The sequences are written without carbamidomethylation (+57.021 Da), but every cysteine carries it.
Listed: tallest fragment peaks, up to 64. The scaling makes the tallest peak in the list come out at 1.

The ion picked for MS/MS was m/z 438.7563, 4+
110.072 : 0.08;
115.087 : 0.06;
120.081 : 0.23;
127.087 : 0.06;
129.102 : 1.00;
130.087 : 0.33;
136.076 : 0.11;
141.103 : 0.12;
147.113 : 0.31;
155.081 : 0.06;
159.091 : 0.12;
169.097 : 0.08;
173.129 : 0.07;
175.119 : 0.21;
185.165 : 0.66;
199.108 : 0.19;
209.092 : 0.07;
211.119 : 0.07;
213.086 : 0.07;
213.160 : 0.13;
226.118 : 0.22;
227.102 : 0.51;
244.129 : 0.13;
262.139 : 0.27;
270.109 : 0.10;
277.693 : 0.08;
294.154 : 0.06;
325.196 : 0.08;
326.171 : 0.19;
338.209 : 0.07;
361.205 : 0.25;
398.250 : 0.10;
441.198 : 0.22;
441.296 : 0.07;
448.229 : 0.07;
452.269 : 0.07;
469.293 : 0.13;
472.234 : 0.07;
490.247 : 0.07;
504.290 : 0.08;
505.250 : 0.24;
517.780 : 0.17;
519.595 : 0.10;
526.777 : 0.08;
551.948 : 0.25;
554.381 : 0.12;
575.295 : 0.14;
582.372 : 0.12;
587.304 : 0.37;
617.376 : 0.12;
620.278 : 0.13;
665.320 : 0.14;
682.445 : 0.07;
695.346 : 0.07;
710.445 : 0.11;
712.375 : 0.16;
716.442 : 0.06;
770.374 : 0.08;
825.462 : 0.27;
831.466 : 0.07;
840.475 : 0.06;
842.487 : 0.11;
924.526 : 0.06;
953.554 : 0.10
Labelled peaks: 147.113 y1+ +K, 262.139 y2+ +D, 361.205 y3+ +V, 490.247 y4+ +E, 587.304 y5+ +P, 294.154 y5++, 213.160 b2+ +LV, 129.102 y1-H2O+, 130.087 y1-NH3+, 244.129 y2-H2O+, 472.234 y4-H2O+, 185.165 a2+, 326.171 int PEV, 398.250 int LQR, 441.198 int PEVD
Match: LVLQRALQDKPEVDK
Conf.: fairly confident
Mass error: +1.1 ppm; Share of listed intensity explained: 41%; Order not fixed by the main ion series: L1-V2, L3-K10

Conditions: Experimental condition: run type: standard. Tandem mass spectra were obtained by HCD. Origin: chemical peptide synthesis.